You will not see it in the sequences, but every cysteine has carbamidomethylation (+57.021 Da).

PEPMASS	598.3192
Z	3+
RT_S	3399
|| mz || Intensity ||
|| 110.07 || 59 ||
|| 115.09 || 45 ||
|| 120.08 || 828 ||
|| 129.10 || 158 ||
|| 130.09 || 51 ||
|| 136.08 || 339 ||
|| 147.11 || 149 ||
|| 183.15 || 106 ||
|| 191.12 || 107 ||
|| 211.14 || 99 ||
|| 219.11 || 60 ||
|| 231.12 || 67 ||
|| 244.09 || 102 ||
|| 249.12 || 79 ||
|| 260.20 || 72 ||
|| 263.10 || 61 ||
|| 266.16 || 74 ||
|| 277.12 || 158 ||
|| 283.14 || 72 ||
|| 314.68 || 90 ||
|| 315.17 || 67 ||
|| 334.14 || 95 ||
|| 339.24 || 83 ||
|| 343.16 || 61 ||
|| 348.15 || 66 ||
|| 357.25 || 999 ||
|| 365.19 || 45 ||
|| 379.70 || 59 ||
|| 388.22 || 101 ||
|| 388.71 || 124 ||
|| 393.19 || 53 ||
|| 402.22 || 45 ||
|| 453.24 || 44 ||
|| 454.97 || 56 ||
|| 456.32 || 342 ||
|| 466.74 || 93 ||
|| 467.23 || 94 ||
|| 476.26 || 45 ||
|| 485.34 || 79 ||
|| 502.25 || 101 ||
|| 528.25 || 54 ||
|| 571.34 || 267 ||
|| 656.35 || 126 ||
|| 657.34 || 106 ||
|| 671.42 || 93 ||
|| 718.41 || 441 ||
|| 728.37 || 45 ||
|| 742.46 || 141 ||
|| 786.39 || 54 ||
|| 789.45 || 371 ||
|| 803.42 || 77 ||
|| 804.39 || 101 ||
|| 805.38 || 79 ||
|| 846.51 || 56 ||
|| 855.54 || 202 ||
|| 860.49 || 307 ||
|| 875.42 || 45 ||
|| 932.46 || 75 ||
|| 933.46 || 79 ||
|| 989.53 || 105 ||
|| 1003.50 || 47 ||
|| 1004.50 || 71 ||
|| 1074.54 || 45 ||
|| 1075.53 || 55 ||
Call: KHNLYFEAAFDVPLK at M+1 - probable, 90%
Mods: none; Formula: C86H126N20O22; Monoisotopic mass: 1790.9356 Da; Bond coverage: 11 of 14; Source protein: Biotinidase (BTD, P43251); Protein positions: 212-226; Order taken from the database: K1-H2, N3-Y5
Fragment matches: 357.25 y_3, 120.08 imm F, 718.41 y_6, 789.45 y_7, 456.32 y_4, 136.08 imm Y, 860.49 y_8, 571.34 y_5, 277.12 internal-FE, 129.10 y_1-H2O, 147.11 y_1, 656.35 b_5, 191.12 internal-AF-CO, 183.15 internal-PL-CO, 989.53 y_9, 502.25 b_8++, 211.14 internal-PL, 334.14 internal-AFD, 467.23 b_7++ 13C, 466.74 b_7++, 339.24 y_3-H2O, 933.46 b_7 13C, 249.12 internal-FE-CO, 803.42 b_6, 932.46 b_7, 266.16 b_2, 260.20 y_2, 348.15 internal-FEA, 263.10 internal-FD, 219.11 internal-AF, 110.07 imm H, 786.39 b_6-NH3, 528.25 internal-HNLY, 130.09 y_1-NH3, 1003.50 b_8, 476.26 b_4-NH3, 1074.54 b_9, 365.19 internal-HNL, 402.22 b_6++

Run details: Sample organism: Homo sapiens. Enzyme: trypsin. These are HCD spectra.